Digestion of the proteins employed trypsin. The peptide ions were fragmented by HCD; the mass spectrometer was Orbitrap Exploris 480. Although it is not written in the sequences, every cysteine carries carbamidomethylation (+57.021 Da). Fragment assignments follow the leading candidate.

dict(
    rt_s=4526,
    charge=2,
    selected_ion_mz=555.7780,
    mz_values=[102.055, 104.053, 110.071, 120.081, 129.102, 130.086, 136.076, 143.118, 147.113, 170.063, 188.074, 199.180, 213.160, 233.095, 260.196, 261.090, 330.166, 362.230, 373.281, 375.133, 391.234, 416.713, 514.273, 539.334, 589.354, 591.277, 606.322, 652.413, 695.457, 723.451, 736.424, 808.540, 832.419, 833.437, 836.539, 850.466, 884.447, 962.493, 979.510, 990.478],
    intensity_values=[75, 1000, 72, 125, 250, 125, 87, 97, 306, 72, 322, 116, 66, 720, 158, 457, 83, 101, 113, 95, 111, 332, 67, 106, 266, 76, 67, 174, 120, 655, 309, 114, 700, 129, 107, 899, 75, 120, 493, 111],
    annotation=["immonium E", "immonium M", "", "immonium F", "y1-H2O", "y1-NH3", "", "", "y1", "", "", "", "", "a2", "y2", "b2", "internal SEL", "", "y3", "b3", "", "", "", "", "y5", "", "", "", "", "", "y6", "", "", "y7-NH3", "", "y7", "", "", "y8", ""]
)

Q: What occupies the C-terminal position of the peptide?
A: It is lysine (K).

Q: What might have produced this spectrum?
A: MENFSELLK [95%]
Probably co-isolated: SRVPVLAIPENTPFK (3+, m/z 556.65): 391.234 y3, 606.322 y5, 652.413 b6, 723.451 b7, 832.419 y7, 836.539 b8